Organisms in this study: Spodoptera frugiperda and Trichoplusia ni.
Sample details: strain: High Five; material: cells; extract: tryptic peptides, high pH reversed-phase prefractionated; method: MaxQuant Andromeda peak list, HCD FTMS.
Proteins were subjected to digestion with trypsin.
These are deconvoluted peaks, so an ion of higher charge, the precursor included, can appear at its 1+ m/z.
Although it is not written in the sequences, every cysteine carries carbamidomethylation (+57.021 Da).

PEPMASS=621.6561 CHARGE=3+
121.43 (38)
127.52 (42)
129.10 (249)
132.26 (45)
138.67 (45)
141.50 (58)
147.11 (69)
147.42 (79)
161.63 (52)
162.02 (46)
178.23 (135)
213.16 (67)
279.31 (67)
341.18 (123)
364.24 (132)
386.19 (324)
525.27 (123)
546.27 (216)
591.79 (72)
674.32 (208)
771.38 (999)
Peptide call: LLHM[+15.9949]LQPDKPGSSNGPR, low, 60%; alternatively another sequence or form, low, 40%
Neutral mass: 1861.946 Da
Explained peaks:
int. PDK: 341.18
b3: 364.24
y8 2+: 386.19
y15 3+: 546.27
y7: 674.32
y8: 771.38